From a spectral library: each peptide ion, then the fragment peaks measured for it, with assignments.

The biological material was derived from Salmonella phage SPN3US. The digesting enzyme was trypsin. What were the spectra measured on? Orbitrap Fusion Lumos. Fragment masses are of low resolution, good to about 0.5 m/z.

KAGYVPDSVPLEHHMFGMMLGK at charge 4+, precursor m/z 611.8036
* 110.2 / 517 [immonium H]
* 120.2 / 896 [immonium F]
* 129.2 / 1113 [y1-18 or b3(2+)]
* 130.2 / 500
* 136.2 / 844 [immonium Y]
* 147.2 / 765 [y1]
* 159.2 / 485 [y3(2+)]
* 183.2 / 913 [b2-17]
* 185.3 / 698
* 186.2 / 512
* 187.3 / 629
* 204.2 / 1299 [y2]
* 211.2 / 608
* 213.2 / 976
* 282.2 / 969
* 284.3 / 599
* 300.2 / 756
* 317.3 / 812 [y3]
* 340.3 / 605
* 353.3 / 461
* 403.3 / 562 [b4-17]
* 404.3 / 545
* 413.7 / 584
* 420.3 / 772 [b4]
* 448.3 / 520 [y4]
* 449.3 / 484
* 475.4 / 721
* 477.4 / 585
* 484.3 / 524
* 491.4 / 642 [a5]
* 502.6 / 501
* 510.1 / 3391 [y13(3+)]
* 519.4 / 3081 [b5]
* 520.5 / 489 [b5 M+1]
* 526.3 / 453 [y9(2+)]
* 527.0 / 666
* 541.0 / 1011
* 594.2 / 449
* 595.0 / 1129 [y10(2+)]
* 602.8 / 784
* 603.5 / 487
* 606.2 / 1022
* 614.4 / 687
* 636.4 / 931 [y6]
* 642.9 / 569
* 650.4 / 493
* 659.5 / 890 [y11(2+)]
* 662.6 / 455
* 716.1 / 1047 [y12(2+)]
* 731.4 / 1138 [b7]
* 732.5 / 460 [b7 M+1]
* 745.4 / 470
* 755.6 / 678
* 764.5 / 9999 [y13(2+)]
* 765.6 / 501
* 783.4 / 981 [y7]
* 800.4 / 2088 [b8-18]
* 801.5 / 513
* 818.4 / 2922 [b8]
* 819.4 / 729 [b8 M+1]
* 914.6 / 899 [y8]
* 917.4 / 868 [b9]
* 1023.5 / 449
* 1051.5 / 770 [y9]
Confidence: 0.99

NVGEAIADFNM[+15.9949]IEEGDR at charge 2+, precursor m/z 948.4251
* 110.1 / 1402
* 120.1 / 1072 [immonium F]
* 129.2 / 2805
* 141.1 / 1040
* 157.2 / 1473 [y1-18]
* 159.1 / 2060
* 169.1 / 1367
* 175.2 / 4091 [y1]
* 185.2 / 1089
* 186.1 / 5537 [a2]
* 187.2 / 1952
* 201.1 / 1300
* 212.1 / 1033
* 214.2 / 3955 [b2]
* 228.1 / 1045
* 243.2 / 1094 [a3]
* 254.2 / 1136 [b3-17]
* 255.1 / 1637
* 258.1 / 3051
* 271.2 / 1712 [b3]
* 272.2 / 6205 [y2-18]
* 288.2 / 1418
* 300.2 / 4668
* 312.2 / 1499
* 314.3 / 1056
* 329.2 / 1367 [y3-18]
* 330.1 / 1144
* 339.3 / 1150
* 342.3 / 2179
* 347.2 / 1360 [y3]
* 357.3 / 1648
* 371.2 / 1240
* 383.3 / 1676 [b4-17]
* 400.2 / 1422 [b4]
* 412.3 / 1277
* 429.2 / 6503
* 442.2 / 1326
* 454.2 / 1671 [b5-17]
* 471.3 / 1389 [b5]
* 476.3 / 1946 [y4]
* 477.2 / 1105
* 500.4 / 1165
* 528.3 / 2335
* 556.3 / 1091 [a6]
* 567.4 / 1083
* 581.3 / 1068
* 584.3 / 1355 [b6]
* 596.4 / 1233
* 598.3 / 9999
* 605.3 / 1711 [y5]
* 628.1 / 1036
* 702.3 / 1114
* 735.5 / 2842
* 767.2 / 1428
* 834.6 / 1359
* 915.4 / 1153
* 916.6 / 3047
* 921.5 / 1579
* 974.6 / 1282
* 1062.6 / 1666
* 1191.5 / 3803
* 1192.5 / 1177
* 1248.6 / 1859
* 1255.6 / 1482
Confidence: 0.99

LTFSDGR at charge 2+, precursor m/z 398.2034
* 110.1 / 1986
* 120.2 / 2695 [immonium F]
* 125.2 / 478
* 129.2 / 501
* 130.2 / 354
* 142.2 / 1968
* 147.1 / 325
* 152.1 / 1014
* 158.1 / 462 [y1-17]
* 169.1 / 1020
* 175.1 / 1102 [y1]
* 183.1 / 503
* 186.2 / 407
* 187.2 / 3823 [a2]
* 197.2 / 875 [b2-18]
* 207.2 / 339
* 211.2 / 363
* 215.2 / 2275 [b2]
* 221.2 / 1159
* 225.2 / 305
* 231.2 / 323
* 232.2 / 5366 [y2]
* 235.2 / 484
* 249.2 / 427
* 252.2 / 330
* 269.2 / 314
* 284.1 / 389
* 285.1 / 778
* 288.2 / 437
* 291.2 / 287
* 299.3 / 308
* 301.2 / 292
* 324.3 / 313
* 326.1 / 308
* 330.1 / 332 [y3-17]
* 332.5 / 320
* 334.3 / 304 [a3]
* 347.2 / 807 [y3]
* 350.4 / 340
* 355.2 / 318
* 356.4 / 310
* 359.3 / 821
* 360.3 / 340
* 364.3 / 297
* 370.3 / 386
* 380.3 / 940
* 381.3 / 543
* 389.4 / 616
* 417.2 / 331 [y4-17]
* 430.3 / 595
* 431.3 / 373
* 434.3 / 3891 [y4]
* 563.3 / 475 [y5-18]
* 564.3 / 425
* 567.4 / 434
* 581.3 / 9999 [y5]
* 582.3 / 685 [y5 M+1]
* 638.4 / 295
* 650.4 / 349
* 651.4 / 297
* 664.3 / 555 [y6-18]
* 682.3 / 4997 [y6]
* 683.2 / 466 [y6 M+1]
* 692.3 / 920
Confidence: 0.99

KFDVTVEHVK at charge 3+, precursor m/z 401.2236
* 110.1 / 5297 [immonium H]
* 120.2 / 4436 [immonium F]
* 129.3 / 7563
* 130.3 / 2649
* 147.2 / 2905 [y1]
* 157.1 / 1149
* 171.3 / 1311
* 173.3 / 4670
* 175.2 / 5449
* 183.3 / 1171
* 185.3 / 1503
* 187.2 / 3237
* 192.3 / 1227 [y3(2+)]
* 199.3 / 2477
* 201.2 / 1709
* 209.2 / 2712
* 217.3 / 1044
* 221.3 / 1465
* 223.3 / 2403
* 227.3 / 1158
* 231.4 / 3100
* 235.2 / 1556
* 237.3 / 4253
* 246.3 / 3225 [y2]
* 247.5 / 1171
* 248.3 / 1134
* 249.2 / 4328
* 259.3 / 1063
* 263.2 / 2636
* 267.2 / 6118
* 271.3 / 1214
* 276.3 / 1063 [b2]
* 287.3 / 1289 [b5-18(2+)]
* 288.3 / 1114
* 302.2 / 1100
* 306.3 / 1080 [y5(2+)]
* 314.3 / 1064
* 345.2 / 1144
* 348.3 / 2347
* 356.5 / 1274
* 366.3 / 9999
* 373.3 / 2010 [b3-18]
* 374.2 / 3608 [b3-17]
* 383.3 / 6410 [y3]
* 384.3 / 2431
* 391.3 / 4113 [b3]
* 445.3 / 2189
* 462.3 / 2780 [a4]
* 465.3 / 1681
* 467.3 / 1839
* 473.3 / 1986 [b4-17]
* 474.3 / 1261
* 490.3 / 3701 [b4]
* 494.3 / 4182
* 512.3 / 7558 [y4]
* 556.3 / 1572
* 563.3 / 1263
* 566.3 / 1548
* 573.3 / 2661
* 574.3 / 1310
* 591.3 / 1772 [b5]
* 601.3 / 1477
* 611.4 / 5712 [y5]
* 712.4 / 4089 [y6]
Confidence: 0.99

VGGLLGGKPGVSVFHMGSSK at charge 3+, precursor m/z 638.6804
* 110.1 / 2614 [immonium H]
* 120.1 / 2315 [immonium F]
* 127.2 / 4472
* 129.2 / 6523 [a2 or y1-18]
* 130.2 / 2218
* 136.1 / 1725
* 147.1 / 2203 [y1]
* 155.1 / 1439
* 157.2 / 2018 [b2]
* 159.1 / 2329
* 173.2 / 1527
* 175.2 / 2151
* 183.2 / 1949
* 185.2 / 2273
* 186.2 / 2988 [a3]
* 187.2 / 3610
* 199.2 / 2805
* 213.3 / 3005
* 214.2 / 4453 [b3]
* 215.2 / 2309
* 217.2 / 5141
* 228.2 / 3537
* 237.2 / 1500
* 243.1 / 2844
* 245.2 / 1876
* 258.2 / 5283
* 260.3 / 1603
* 285.2 / 1548
* 286.2 / 3723
* 299.3 / 3435
* 312.3 / 2311
* 313.3 / 4641
* 327.2 / 4702 [b4]
* 341.3 / 3022
* 389.3 / 1489
* 395.3 / 1843
* 412.3 / 5561
* 425.3 / 1593
* 426.3 / 4716
* 440.3 / 4218 [b5]
* 508.3 / 2171
* 509.3 / 1881
* 516.8 / 3235
* 525.3 / 2617
* 530.0 / 1673
* 539.4 / 3706
* 573.4 / 1664
* 580.7 / 1561
* 617.0 / 2946 [y12(2+)]
* 629.8 / 1814
* 646.4 / 1752 [y6]
* 688.4 / 1649
* 737.9 / 3838 [y15(2+)]
* 765.4 / 1756
* 789.5 / 1568
* 793.4 / 1632 [y7]
* 794.5 / 3574 [y16(2+)]
* 814.6 / 1644
* 829.6 / 1483
* 876.5 / 3310
* 908.0 / 2885 [y19(2+)]
* 991.5 / 9999
* 1032.5 / 2284
* 1232.6 / 3232 [y12]
Confidence: 0.99